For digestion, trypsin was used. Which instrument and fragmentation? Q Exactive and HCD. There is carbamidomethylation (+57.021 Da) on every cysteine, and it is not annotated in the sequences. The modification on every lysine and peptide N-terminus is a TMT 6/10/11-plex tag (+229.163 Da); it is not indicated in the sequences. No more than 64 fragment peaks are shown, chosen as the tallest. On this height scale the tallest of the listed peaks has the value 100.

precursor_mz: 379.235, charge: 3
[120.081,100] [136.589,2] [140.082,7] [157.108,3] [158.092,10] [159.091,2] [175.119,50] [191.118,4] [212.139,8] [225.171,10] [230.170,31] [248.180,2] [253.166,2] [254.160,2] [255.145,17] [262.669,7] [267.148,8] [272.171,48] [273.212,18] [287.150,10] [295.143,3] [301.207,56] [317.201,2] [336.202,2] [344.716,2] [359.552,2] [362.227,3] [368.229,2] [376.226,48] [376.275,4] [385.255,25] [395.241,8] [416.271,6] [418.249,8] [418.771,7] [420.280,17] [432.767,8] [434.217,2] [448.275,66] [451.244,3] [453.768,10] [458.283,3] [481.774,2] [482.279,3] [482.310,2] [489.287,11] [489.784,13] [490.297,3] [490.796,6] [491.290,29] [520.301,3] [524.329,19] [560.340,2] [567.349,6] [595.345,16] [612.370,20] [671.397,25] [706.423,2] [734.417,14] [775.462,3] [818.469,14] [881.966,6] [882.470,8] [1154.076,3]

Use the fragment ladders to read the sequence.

For the precursor at m/z 379.235 in charge state 3+, the neutral mass is 1134.683 Da.

y series, C-terminal end first, starting from the mass of water plus a proton (19.018):
y1 175.119: +156.101 = R
y2 272.171: +97.052 = P
y3 385.255: +113.084 = L/I
Last y ion to MH+: 750.44 = residues left unassigned

b ions: N-terminus first, starting mass one proton (1.007):
b1 301.207: +300.200 = A with the terminal +229.16
b2 448.275: +147.068 = F
b3 595.345: +147.070 = F

b 595.345 plus y 385.255 differs from the neutral mass plus two protons by 156.10 = R

The peptide matched here is AFFRLPR; its mass is calculated as 1134.686 Da. These steps cannot tell L from I.

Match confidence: high
Identified fragments: 120.081 is immonium F | 136.589 is y2++ | 157.108 is y1-H2O+ | 158.092 is y1-NH3+ | 175.119 is y1+ | 230.170 is whole tag | 254.160 is y2-H2O+ | 255.145 is y2-NH3+ | 262.669 is y4-NH3++ | 267.148 is int. FF-CO | 272.171 is y2+ | 273.212 is a1+ | 295.143 is int. FF | 301.207 is b1+ | 336.202 is y5-NH3++ | 344.716 is y5++ | 368.229 is y3-NH3+ | 376.226 is b4++ | 385.255 is y3+ | 418.249 is y6++ | 420.280 is a2+ | 432.767 is b5++ | 448.275 is b2+ | 451.244 is int. FFR | 524.329 is y4-NH3+ | 567.349 is a3+ | 595.345 is b3+ | 671.397 is y5-NH3+ | 734.417 is b4-NH3+ | 818.469 is y6-NH3+